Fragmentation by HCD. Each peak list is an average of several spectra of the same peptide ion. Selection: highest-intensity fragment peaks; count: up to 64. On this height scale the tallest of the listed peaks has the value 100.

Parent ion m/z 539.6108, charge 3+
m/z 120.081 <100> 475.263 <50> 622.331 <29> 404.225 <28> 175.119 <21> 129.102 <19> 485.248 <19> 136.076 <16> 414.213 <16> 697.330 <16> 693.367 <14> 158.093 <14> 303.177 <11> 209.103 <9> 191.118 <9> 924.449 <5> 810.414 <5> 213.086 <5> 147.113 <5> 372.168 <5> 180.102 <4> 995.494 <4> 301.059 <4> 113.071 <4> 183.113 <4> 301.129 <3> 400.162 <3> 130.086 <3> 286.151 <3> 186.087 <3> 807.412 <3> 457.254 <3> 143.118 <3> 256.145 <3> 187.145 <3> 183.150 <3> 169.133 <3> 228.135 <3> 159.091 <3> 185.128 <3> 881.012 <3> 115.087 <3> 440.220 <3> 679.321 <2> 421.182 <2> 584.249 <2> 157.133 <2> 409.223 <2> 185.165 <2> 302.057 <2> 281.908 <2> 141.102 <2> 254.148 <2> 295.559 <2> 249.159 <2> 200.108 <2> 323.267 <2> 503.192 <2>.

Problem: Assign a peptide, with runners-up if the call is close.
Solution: IYHAPDINAFATGAR
Match confidence: 99%

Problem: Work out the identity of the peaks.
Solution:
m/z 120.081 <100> [F immonium] 475.263 <50> [y5] 622.331 <29> [y6] 404.225 <28> [y4] 175.119 <21> [y1] 129.102 <19> [none] 485.248 <19> [b4] 136.076 <16> [Y immonium] 414.213 <16> [b3] 697.330 <16> [b6] 693.367 <14> [y7] 158.093 <14> [y1-NH3] 303.177 <11> [y3] 209.103 <9> [int(HA)] 191.118 <9> [none] 924.449 <5> [b8] 810.414 <5> [b7] 213.086 <5> [int(PD)] 147.113 <5> [none] 372.168 <5> [int(YHA)] 180.102 <4> [none] 995.494 <4> [b9] 301.059 <4> [none] 113.071 <4> [none] 183.113 <4> [none] 301.129 <3> [int(YH)] 400.162 <3> [none] 130.086 <3> [none] 286.151 <3> [y3-NH3] 186.087 <3> [int(NA)] 807.412 <3> [y8] 457.254 <3> [y5-H2O] 143.118 <3> [none] 256.145 <3> [none] 187.145 <3> [none] 183.150 <3> [none] 169.133 <3> [none] 228.135 <3> [int(IN)] 159.091 <3> [none] 185.128 <3> [none] 881.012 <3> [none] 115.087 <3> [none] 440.220 <3> [int(PDIN)] 679.321 <2> [b6-H2O] 421.182 <2> [int(HAPD)] 584.249 <2> [none] 157.133 <2> [none] 409.223 <2> [none] 185.165 <2> [none] 302.057 <2> [none] 281.908 <2> [none] 141.102 <2> [none] 254.148 <2> [none] 295.559 <2> [none] 249.159 <2> [a2] 200.108 <2> [none] 323.267 <2> [none] 503.192 <2> [none].

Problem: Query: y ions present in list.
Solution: y1, y3, y4, y5, y6, y7 and y8.

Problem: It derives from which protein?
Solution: Protease HtpX (htpX, P23894), residues 98 to 112.

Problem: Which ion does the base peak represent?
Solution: The peak at m/z 120.081 belongs to F immonium, i.e. the immonium ion of phenylalanine.